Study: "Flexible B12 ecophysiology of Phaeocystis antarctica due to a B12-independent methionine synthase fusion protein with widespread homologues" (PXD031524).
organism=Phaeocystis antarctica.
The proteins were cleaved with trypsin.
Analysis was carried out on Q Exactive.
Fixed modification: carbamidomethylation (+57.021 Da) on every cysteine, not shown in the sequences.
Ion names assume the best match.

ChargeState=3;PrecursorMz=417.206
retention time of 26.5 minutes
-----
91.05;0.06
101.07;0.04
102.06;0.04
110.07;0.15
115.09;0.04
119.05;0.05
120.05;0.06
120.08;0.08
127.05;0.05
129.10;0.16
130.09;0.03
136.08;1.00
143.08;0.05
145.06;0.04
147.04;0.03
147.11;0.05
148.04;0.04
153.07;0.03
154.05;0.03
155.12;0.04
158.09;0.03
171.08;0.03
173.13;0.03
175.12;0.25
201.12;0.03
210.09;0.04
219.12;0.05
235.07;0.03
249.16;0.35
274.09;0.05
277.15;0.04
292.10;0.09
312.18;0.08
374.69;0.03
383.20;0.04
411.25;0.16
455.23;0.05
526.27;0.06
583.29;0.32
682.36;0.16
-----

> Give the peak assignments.
175.12 y1 +R
312.18 y2 +H
411.25 y3 +V
526.27 y4 +D
583.29 y5 +G
682.36 y6 +V
277.15 b2 +YI
158.09 y1-17
249.16 a2
127.05 int(GS-18)
145.06 int(GS)
235.07 int(SM[Oxidation])
274.09 int(GSM[Oxidation]-18)
292.10 int(GSM[Oxidation])
110.07 imm(H)
136.08 imm(Y)

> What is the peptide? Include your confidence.
YIGSM[Oxidation]VGDVHR [almost certain, 99%]